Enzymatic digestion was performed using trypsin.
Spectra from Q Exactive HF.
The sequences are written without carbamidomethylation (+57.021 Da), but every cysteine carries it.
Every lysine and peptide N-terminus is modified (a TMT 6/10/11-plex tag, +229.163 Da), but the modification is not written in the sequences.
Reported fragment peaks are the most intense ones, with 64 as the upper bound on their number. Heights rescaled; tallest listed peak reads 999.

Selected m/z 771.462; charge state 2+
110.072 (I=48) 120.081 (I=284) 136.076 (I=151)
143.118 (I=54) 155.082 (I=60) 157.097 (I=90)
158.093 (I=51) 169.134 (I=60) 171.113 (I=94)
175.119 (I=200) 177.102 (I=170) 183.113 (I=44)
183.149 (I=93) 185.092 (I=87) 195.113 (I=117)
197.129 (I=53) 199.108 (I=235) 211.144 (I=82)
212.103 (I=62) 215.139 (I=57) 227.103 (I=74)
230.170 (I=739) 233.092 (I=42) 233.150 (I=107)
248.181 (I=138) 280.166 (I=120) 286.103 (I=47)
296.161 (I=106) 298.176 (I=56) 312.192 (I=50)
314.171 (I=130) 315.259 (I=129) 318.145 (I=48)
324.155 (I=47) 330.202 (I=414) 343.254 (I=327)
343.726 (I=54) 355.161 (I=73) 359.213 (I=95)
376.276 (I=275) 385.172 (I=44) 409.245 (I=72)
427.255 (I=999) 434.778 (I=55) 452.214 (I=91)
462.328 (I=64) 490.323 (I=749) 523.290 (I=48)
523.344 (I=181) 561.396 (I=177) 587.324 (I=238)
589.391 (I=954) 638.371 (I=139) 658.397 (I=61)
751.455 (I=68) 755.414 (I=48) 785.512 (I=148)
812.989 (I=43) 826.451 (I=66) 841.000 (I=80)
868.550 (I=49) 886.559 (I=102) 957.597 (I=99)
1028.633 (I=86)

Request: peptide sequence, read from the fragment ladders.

The precursor ion at m/z 771.462 carries charge 2+, so its neutral mass is 1540.909 Da.

y ions read from the C-terminal end; the starting point is water plus a proton (19.018):
y2 233.150: +214.132 = possibly L/I + T
y3 330.202: +97.052 = P
y4 427.255: +97.053 = P
Going from the last y ion to the whole peptide (MH+): 1114.66 = residues left unassigned

In the b series, reading runs from the N-terminus and begins at a proton (1.007):
b1 343.254: +342.247 = L/I with the terminal +229.16
b2 490.323: +147.069 = F
b3 589.391: +99.068 = V
b5 785.512: +196.121 = possibly P + V
b6 886.559: +101.047 = T
b7 957.597: +71.038 = A
b8 1028.633: +71.036 = A

Given the precursor mass, the b ion at 1028.633 and the y ion at 427.255 break bonds that are 87.04 apart: S

From these steps alone: LFV[gap 196.121]TAASPP[gap 214.132]. L stands for leucine or isoleucine, which have the same mass.

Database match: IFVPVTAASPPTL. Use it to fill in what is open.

196.121 = PV (calculated 196.121)
214.132 = TL (calculated 214.132)
Peptide mass: 1540.907 Da (calculated).

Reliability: 0.99
Interpreted peaks:
m/z 427.255: y4
m/z 589.391: b3
m/z 490.323: b2
m/z 230.170: intact tag
m/z 330.202: y3
m/z 343.254: b1
m/z 120.081: Imm-F
m/z 199.108: internal PT
m/z 561.396: a3
m/z 785.512: b5
m/z 315.259: a1
m/z 280.166: internal PVT-H2O
m/z 195.113: internal PP
m/z 233.150: y2
m/z 296.161: internal PPT
m/z 886.559: b6
m/z 957.597: b7
m/z 171.113: internal PT-CO
m/z 157.097: internal SP-CO
m/z 185.092: internal SP
m/z 1028.633: b8
m/z 409.245: y4-H2O
m/z 462.328: a2
m/z 169.134: internal VP-CO
m/z 215.139: y2-H2O
m/z 298.176: internal PVT
m/z 197.129: internal VP
m/z 312.192: y3-H2O
m/z 868.550: b6-H2O